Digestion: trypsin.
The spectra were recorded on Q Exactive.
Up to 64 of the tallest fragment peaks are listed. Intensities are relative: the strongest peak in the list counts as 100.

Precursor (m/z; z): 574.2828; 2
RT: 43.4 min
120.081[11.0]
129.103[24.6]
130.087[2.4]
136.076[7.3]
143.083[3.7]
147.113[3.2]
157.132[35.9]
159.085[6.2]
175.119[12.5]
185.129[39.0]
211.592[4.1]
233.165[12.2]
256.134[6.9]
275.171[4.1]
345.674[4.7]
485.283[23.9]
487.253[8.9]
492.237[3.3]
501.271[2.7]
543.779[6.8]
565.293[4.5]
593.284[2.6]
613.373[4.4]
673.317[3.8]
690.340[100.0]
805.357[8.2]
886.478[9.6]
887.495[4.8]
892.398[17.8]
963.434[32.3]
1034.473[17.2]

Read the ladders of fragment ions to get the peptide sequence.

Given a precursor m/z of 574.2828 and a charge of 2+, the neutral mass equals 1146.551 Da.

y ladder from the C-terminus, baseline water + proton = 19.018:
y1 175.119: +156.101 = R
y3 492.237: +317.118 = a gap that could be M + W
y4 593.284: +101.047 = T
y5 690.340: +97.056 = P
y7 892.398: +202.058 = a gap that could be A + M, or D + S
y8 963.434: +71.036 = A
y9 1034.473: +71.039 = A
Last y -> MH+ (whole peptide): 113.09 = L/I

Reading, N- to C-terminus: LAA[gap 202.058]PT[gap 317.118]R (unresolved stretches are given as masses). Read L as L or I.

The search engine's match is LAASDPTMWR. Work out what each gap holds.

- SD: calculated 202.059, observed 202.058
- MW: calculated 317.120, observed 317.118
The peptide's calculated mass is 1146.549 Da.

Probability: 0.99
Fragment assignments: 143.083 internal AA | 157.132 a2+ | 175.119 y1+ | 185.129 b2+ | 345.674 y5++ | 492.237 y3+ | 593.284 y4+ | 673.317 y5-NH3+ | 690.340 y5+ | 892.398 y7+ | 963.434 y8+ | 1034.473 y9+